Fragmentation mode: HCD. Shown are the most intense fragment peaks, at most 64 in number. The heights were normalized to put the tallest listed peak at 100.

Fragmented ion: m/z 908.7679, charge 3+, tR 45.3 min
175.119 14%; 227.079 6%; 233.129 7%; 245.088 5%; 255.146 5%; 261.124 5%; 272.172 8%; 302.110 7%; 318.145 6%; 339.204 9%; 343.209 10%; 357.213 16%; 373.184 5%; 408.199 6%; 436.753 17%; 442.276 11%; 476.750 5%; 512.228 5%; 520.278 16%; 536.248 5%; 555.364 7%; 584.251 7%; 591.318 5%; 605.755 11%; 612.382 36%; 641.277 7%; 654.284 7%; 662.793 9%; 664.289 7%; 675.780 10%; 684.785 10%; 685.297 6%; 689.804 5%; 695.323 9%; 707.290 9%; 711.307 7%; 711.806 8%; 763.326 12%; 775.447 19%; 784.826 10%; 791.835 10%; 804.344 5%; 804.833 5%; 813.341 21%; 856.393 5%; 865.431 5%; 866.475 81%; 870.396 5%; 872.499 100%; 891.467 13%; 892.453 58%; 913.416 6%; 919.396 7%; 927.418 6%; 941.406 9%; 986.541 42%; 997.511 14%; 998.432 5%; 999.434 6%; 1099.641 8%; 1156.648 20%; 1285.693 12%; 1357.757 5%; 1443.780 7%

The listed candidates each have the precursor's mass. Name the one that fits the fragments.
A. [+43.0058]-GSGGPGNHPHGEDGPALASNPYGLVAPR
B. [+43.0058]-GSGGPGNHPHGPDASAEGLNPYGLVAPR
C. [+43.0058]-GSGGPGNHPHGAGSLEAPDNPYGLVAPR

The answer is B, [+43.0058]-GSGGPGNHPHGPDASAEGLNPYGLVAPR. Per candidate, the matched b and y ions number 17 for A, 25 for B and 17 for C.

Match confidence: 0.99
Annotation:
y1	175.119
b3-H2O	227.079
internal PY-CO	233.129
b3	245.088
y2-NH3	255.146
internal PY	261.124
y2	272.172
b4	302.110
internal PYG	318.145
y3	343.209
y8++	436.753
y4	442.276
y5	555.364
b13++	605.755
y6	612.382
b14++	641.277
b15-H2O++	675.780
b15++	684.785
b8	707.290
b16-H2O++	711.307
b16-H2O++ isotope	711.806
y7	775.447
b17++	784.826
b9	804.344
b18-NH3++	804.833
b18++	813.341
y8	872.499
y18++	892.453
b10	941.406
y9	986.541
b11	998.432
b11 isotope	999.434
y10	1099.641
y11	1156.648
y12	1285.693